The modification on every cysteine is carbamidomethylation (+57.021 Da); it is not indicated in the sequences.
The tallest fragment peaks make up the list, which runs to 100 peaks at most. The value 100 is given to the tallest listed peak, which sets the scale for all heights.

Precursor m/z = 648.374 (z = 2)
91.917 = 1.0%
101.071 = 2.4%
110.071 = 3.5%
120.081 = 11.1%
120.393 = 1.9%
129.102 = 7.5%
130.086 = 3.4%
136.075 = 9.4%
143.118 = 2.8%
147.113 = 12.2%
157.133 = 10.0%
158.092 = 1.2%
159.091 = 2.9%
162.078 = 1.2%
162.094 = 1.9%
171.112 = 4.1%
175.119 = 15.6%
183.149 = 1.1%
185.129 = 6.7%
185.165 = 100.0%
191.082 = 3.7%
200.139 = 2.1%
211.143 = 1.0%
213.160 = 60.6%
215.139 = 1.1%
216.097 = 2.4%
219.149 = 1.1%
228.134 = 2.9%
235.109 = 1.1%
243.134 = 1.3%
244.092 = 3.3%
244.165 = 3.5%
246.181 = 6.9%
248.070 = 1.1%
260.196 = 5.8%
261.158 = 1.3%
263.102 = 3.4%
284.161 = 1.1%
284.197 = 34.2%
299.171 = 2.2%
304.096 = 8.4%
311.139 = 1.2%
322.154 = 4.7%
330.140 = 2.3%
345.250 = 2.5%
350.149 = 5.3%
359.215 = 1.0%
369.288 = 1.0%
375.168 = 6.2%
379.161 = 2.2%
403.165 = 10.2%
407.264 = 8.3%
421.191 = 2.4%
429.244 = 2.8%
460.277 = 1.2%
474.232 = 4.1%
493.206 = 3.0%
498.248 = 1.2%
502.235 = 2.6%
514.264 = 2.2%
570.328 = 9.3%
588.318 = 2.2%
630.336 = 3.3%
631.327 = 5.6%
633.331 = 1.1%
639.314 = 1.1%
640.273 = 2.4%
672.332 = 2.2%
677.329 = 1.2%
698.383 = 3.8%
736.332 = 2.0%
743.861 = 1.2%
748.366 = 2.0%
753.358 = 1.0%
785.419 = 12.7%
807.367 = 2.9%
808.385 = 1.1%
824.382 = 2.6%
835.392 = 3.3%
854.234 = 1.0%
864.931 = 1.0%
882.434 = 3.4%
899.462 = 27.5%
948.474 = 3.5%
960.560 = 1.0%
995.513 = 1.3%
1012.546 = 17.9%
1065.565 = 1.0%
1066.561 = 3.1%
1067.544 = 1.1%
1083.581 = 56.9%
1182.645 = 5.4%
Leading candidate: IVALNSQYFLK (very strong)
Mods: none | Formula: C62H98N14O16 | Theoretical neutral mass: 1294.7285 Da | Explained intensity: 74% | From protein: rRNA 2'-O-methyltransferase fibrillarin (PSYICH_LOCUS13095, A0A9P0D6I9) | Protein's organism: Psylliodes chrysocephalus | Observed mass: 1294.733 Da | Residues the ladder does not order: none
What each peak is:
- a2, 185.165
- b2, 213.160
- y9, 1083.581
- b3, 284.197
- y7, 899.462
- y8, 1012.546
- y6, 785.419
- y1, 147.113
- immonium F, 120.081
- internal AL-CO, 157.133
- immonium Y, 136.075
- y4, 570.328
- y3, 407.264
- y1-H2O, 129.102
- internal AL, 185.129
- y2, 260.196
- y10, 1182.645
- internal VA, 171.112
- y5, 698.383
- y7-NH3, 882.434
- y1-NH3, 130.086
- y9-NH3, 1066.561
- internal NSQY, 493.206
- internal LN, 228.134
- internal VA-CO, 143.118
- immonium Q, 101.071
- internal SQ, 216.097
- internal NSQ, 330.140
- internal SQY, 379.161
- internal ALN, 299.171
- internal LN-CO, 200.139
- y8-NH3, 995.513
- internal FL, 261.158
- internal YF, 311.139
- y9-H2O, 1065.565

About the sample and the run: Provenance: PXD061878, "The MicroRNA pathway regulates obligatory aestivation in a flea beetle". Species: Psylliodes chrysocephalus. Recorded for this sample: material: whole body, adult females (pool of 4). Proteolytic enzyme: trypsin. Measured on Q Exactive (HCD).